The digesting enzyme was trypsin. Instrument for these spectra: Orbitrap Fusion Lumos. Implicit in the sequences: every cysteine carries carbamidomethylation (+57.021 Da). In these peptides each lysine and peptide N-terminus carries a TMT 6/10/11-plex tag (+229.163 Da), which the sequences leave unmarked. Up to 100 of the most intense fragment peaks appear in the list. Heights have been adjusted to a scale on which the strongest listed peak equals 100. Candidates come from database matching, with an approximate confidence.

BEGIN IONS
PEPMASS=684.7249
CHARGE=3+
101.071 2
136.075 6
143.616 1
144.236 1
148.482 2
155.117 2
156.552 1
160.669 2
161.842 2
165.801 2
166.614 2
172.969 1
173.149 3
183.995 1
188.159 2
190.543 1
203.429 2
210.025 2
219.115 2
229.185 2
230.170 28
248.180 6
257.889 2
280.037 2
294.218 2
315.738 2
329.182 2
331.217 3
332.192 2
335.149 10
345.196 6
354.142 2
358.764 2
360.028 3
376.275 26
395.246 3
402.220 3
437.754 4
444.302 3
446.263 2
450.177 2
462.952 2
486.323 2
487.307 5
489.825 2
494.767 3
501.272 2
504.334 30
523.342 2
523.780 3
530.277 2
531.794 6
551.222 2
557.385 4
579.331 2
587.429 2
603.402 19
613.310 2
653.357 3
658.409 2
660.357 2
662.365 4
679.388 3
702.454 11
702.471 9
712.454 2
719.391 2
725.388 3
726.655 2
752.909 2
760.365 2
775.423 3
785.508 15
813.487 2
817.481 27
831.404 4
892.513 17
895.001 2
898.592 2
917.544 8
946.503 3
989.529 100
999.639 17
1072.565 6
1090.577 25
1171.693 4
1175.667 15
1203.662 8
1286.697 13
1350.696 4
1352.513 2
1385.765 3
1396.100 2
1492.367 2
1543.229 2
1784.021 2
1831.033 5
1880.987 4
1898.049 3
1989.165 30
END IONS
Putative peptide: KDDGN[+0.9840]TIM[+15.9949]VVQK (confidence 99%)
Modified residues: deamidation on N5 and oxidation on M8 | Error: -0.6 ppm | Share of listed intensity explained: 61% | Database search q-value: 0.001 | Observed mass: 2051.153 Da
Labelled peaks: imm Q 101.071, intact tag 230.170, b1²⁺ 294.218, y1 376.275, b4²⁺ 437.754, y2-H2O 486.323, y2-NH3 487.307, y2 504.334, b1 587.429, y3 603.402, b2 702.454, y4 702.471, b9²⁺ 725.388, y5-CH4SO 785.508, b3 817.481, y6-CH4SO 898.592, b5 989.529, y7-CH4SO 999.639, b6-H2O 1072.565, b6 1090.577, y9-CH4SO 1171.693, a7 1175.667, b7 1203.662, b8-CH4SO 1286.697, b8 1350.696, b9-CH4SO 1385.765